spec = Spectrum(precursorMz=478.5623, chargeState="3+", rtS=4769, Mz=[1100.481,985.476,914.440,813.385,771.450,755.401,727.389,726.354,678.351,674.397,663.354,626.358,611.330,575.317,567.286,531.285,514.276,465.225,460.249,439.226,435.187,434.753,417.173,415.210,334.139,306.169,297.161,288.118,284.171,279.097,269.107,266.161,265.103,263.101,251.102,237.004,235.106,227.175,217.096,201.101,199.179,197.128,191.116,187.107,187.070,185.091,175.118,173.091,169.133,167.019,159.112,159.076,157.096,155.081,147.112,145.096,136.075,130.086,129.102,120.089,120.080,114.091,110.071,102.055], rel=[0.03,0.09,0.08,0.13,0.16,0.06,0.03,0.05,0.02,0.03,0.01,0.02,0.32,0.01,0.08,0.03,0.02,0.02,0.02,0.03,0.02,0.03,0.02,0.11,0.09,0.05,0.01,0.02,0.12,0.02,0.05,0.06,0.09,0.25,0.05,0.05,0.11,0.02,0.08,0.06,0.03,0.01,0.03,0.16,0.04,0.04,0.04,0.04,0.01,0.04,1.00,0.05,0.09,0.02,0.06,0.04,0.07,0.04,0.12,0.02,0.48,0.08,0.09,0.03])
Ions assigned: 159.112 (a2), 120.080 (imm F), 611.330 (y5), 263.101 (internal-FD), 187.107 (b2), 813.385 (y7), 284.171 (y2), 129.102 (y1-H2O), 235.106 (internal-FD-CO), 415.210 (y3), 110.071 (imm H), 334.139 (internal-FDA), 985.476 (y9), 914.440 (y8), 266.161 (y2-H2O), 147.112 (y1), 306.169 (y5++), 726.354 (y6), 269.107 (internal-MH), 159.076 (internal-DA-CO), 187.070 (internal-DA), 145.096 (internal-AT-CO), 130.086 (y1-NH3), 173.091 (internal-AT), 1100.481 (y10), 465.225 (internal-PVMH), 514.276 (y4), 435.187 (internal-FDAT), 155.081 (internal-AT-H2O), 288.118 (internal-DAT), 169.133 (internal-PV-CO), 197.128 (internal-PV)
Likeliest peptide: SVFDATSDPVMHK, 0.99
Modifications: none
Molecular formula: C62H96N16O21S
Monoisotopic mass: 1432.6657 Da
Error: -0.4 ppm
Explained intensity: 73%
Organism: Saccharomyces cerevisiae
Precursor neutral mass: 1432.665 Da
Order not fixed by the main ion series: S1-V2

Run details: This one is from Saccharomyces cerevisiae. Experimental condition: material: whole cell lysate, affinity pulldown eluate; medium: YPD; time: mid-exponential phase. Enzyme used for proteolysis: trypsin. Data acquired on Q Exactive.